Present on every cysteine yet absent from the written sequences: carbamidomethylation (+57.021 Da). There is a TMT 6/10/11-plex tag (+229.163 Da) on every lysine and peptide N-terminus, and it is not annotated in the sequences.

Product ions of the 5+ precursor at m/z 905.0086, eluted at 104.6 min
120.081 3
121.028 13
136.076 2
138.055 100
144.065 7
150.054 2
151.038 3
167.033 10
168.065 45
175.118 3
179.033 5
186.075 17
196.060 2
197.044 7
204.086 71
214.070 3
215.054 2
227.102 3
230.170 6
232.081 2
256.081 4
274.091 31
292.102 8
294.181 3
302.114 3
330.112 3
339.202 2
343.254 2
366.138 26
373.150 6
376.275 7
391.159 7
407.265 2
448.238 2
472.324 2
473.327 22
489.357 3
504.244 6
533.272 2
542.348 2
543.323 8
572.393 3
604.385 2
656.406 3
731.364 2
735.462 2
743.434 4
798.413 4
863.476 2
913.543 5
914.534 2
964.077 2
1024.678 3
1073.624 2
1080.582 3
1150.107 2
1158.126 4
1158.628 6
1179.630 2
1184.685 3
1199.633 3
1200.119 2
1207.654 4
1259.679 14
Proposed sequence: no peptide assigned

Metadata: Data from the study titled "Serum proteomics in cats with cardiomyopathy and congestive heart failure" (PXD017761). The sample was obtained from Felis catus. Sample details: material: serum. The sample was digested using trypsin. Which instrument? Q Exactive.